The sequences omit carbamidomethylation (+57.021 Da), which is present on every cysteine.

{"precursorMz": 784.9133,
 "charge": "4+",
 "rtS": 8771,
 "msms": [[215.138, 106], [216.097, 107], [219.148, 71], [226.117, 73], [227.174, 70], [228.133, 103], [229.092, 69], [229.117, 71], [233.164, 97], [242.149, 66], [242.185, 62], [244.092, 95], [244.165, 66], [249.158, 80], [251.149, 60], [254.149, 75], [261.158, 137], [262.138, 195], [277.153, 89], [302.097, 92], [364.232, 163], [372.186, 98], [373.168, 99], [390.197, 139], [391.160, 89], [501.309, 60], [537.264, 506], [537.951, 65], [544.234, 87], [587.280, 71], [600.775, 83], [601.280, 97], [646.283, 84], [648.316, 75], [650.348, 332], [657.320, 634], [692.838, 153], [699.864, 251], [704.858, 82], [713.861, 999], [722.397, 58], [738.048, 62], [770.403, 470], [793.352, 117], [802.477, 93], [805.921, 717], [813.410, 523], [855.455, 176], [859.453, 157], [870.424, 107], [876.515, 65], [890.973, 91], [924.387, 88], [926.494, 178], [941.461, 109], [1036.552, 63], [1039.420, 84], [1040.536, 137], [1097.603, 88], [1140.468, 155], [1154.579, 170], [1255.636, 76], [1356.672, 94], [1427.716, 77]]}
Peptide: ILHTAWHPQDNIIAVATTNNLYIFQDK (very strong, 99%)
Precursor error: +3.2 ppm; Explained intensity: 75%; Bond coverage: 19 of 26; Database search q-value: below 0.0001
Peak identities: 262.138 (y2 +DK); 390.197 (y3 +Q); 537.264 (y4 +F); 650.348 (y5 +I); 813.410 (y6 +Y); 926.494 (y7 +L); 1040.536 (y8 +N); 1154.579 (y9 +N); 1255.636 (y10 +T); 1356.672 (y11 +T); 1427.716 (y12 +A); 227.174 (b2 +IL); 364.232 (b3 +H); 722.397 (b6 +TAW); 859.453 (b7 +H); 657.320 (b11^2); 713.861 (b12^2 +I); 770.403 (b13^2 +I); 805.921 (b14^2 +A); 855.455 (b15^2 +V); 890.973 (b16^2 +A); 372.186 (y3-H2O); 373.168 (y3-NH3); 648.316 (b11-H2O^2); 704.858 (b12-H2O^2); 216.097 (internal TN); 226.117 (internal PQ); 228.133 (internal NI); 229.092 (internal NN); 233.164 (internal IF-CO); 242.149 (internal AVA); 244.092 (internal QD); 249.158 (internal LY-CO); 251.149 (internal LH); 261.158 (internal IF); 277.153 (internal LY); 391.160 (internal FQD)

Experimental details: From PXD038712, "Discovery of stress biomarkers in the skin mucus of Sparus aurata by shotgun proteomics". The sample is from Sparus aurata. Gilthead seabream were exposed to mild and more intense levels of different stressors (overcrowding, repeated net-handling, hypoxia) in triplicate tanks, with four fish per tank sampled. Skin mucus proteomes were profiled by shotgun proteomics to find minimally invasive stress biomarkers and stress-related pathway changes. Recorded for this sample: material: skin mucus; treatment: hypoxia. Peptides were generated by digestion with trypsin. MS/MS acquired on Q Exactive.